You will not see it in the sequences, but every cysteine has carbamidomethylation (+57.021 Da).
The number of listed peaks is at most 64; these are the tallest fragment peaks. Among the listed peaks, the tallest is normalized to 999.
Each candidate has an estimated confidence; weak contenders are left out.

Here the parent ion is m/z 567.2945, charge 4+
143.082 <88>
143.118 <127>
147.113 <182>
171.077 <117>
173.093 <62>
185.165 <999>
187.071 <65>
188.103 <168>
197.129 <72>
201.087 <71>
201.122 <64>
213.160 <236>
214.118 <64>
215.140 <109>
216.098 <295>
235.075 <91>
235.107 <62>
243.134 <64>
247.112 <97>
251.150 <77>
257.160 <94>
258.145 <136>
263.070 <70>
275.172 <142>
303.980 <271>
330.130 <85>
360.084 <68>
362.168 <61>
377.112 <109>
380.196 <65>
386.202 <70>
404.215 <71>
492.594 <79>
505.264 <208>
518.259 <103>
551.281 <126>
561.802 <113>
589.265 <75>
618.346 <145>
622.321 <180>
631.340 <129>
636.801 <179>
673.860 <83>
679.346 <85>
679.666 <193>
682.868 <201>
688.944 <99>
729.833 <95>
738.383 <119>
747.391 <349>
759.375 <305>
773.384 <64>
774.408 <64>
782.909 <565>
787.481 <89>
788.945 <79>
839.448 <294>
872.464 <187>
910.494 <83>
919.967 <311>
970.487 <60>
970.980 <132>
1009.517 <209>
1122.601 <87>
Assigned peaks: 147.113: y1+, 173.093: int AE-CO, 185.165: a2+, 201.087: int AE, 213.160: b2+, 215.140: int EL-CO, 243.134: int EL, 251.150: int LH, 257.160: y2-H2O+, 258.145: y2-NH3+, 275.172: y2+, 330.130: int AEE, 377.112: int N[Deamidated]TC, 380.196: y6++, 386.202: y3-H2O+, 404.215: y3+, 505.264: y8++, 551.281: y4+, 561.802: y9++, 589.265: b5+, 618.346: y10++, 622.321: y5+, 673.860: y11-H2O++, 682.868: y11++, 738.383: y12-H2O++, 747.391: y12++, 759.375: y6+, 773.384: b7+, 774.408: y13-NH3++, 782.909: y13++, 839.448: y14++, 872.464: y7+, 1009.517: y8+, 1122.601: y9+
Shortlist:
- LVN[Deamidated]TCLAEELLHIHAFEQK (confidence 0.95)
PTMs: deamidation on N3 | Molecular formula: C101H160N26O31S | Share of listed intensity explained: 63% | Backbone bonds with an ion: 15 of 18 | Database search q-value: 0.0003 | Protein match: BolA-like protein 2 (BOLA2B, A0ABI0NYX0) | Location: 55-73 | Organism: Bos taurus | Residues whose order the peaks leave open: L1-V2, N3-C5

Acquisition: Sample: Bos taurus. Cleaved with trypsin. The peptide ions were fragmented by HCD; the mass spectrometer was Q Exactive.